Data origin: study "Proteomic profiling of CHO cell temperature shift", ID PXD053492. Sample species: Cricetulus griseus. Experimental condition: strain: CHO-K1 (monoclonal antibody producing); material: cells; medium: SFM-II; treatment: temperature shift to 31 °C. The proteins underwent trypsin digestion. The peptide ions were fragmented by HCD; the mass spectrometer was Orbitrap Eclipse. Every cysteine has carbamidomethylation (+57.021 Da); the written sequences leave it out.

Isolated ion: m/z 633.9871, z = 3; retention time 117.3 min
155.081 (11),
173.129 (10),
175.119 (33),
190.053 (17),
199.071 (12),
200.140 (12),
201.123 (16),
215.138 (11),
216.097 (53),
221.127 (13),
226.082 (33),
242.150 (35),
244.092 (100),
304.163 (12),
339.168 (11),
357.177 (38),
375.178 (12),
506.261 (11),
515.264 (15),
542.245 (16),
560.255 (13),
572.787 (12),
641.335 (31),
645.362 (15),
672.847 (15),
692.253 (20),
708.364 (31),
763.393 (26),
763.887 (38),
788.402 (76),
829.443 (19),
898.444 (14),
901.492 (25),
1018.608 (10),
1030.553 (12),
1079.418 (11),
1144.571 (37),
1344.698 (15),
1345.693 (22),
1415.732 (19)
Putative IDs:
1. NEIQASIDQIFSHLER	near certain, 99%
Mods: none; Elemental formula: C82H130N24O28; Calculated monoisotopic mass: 1898.9486 Da; Precursor mass error: -4.8 ppm; Matched intensity: 75%; Precursor neutral mass: 1898.939 Da
Marked peaks: 175.119 y1, 304.163 y2, 641.335 y5, 788.402 y6, 901.492 y7, 1144.571 y9, 572.787 y9++, 1344.698 y11, 672.847 y11++, 1415.732 y12, 708.364 y12++, 515.264 y13+++, 244.092 b2, 357.177 b3, 763.393 y13-H2O++, 763.887 y13-NH3++, 226.082 b2-H2O, 339.168 b3-H2O, 216.097 a2, 173.129 SI-CO internal, 201.123 SI internal, 242.150 IQ internal, 1345.693 y11 M+1